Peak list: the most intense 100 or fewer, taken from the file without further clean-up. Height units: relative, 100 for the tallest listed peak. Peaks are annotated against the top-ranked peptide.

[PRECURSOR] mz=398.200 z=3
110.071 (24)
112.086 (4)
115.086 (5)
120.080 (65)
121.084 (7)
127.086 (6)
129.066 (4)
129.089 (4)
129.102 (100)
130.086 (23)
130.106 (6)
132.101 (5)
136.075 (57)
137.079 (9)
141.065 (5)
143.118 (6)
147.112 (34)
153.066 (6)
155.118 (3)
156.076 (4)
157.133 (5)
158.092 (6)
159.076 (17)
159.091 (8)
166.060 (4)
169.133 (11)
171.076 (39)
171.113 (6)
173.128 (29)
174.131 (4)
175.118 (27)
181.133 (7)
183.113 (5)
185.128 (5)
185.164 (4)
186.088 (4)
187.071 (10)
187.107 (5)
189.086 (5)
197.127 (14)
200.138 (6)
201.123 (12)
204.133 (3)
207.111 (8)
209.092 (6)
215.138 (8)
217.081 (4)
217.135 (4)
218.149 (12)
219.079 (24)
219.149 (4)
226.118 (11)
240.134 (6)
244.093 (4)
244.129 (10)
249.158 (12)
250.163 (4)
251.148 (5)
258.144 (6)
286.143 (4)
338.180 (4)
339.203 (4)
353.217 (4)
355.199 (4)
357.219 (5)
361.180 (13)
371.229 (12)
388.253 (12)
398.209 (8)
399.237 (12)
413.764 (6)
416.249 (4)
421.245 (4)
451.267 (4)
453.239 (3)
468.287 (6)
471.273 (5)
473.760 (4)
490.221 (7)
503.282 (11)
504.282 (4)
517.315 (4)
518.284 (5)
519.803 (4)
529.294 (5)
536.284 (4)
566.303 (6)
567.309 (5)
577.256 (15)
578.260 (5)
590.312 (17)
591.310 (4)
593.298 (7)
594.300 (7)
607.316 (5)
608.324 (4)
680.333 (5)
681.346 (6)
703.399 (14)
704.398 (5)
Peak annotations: 129.102 y1-H2O; 130.086 y1-NH3; 130.106 y1-H2O isotope; 147.112 y1; 200.138 y2-H2O; 201.123 y2-NH3; 218.149 y2; 219.079 a2; 371.229 y4-NH3; 388.253 y4; 416.249 y8++; 473.760 y9++; 503.282 y5; 504.282 y5 isotope; 590.312 y6; 703.399 y7; 704.398 y7 isotope
Interpretation: DMDKLSN[Deamidated]GLAK (confidence 99%)
PTMs: deamidation on N7
Elemental formula: C49H85N13O19S
Intensity explained: 30%
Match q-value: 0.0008
Measured neutral mass: 1191.578 Da
Residues whose order the peaks leave open: D1-M2, G8-L9

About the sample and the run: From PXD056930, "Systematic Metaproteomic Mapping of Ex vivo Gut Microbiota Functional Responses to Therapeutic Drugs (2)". Conditions of this sample: organism: human gut metagenome; material: feces (ex vivo cultured gut microbiota). The proteins were cleaved with trypsin. The instrument was Orbitrap Exploris 480, and the fragmentation method was HCD.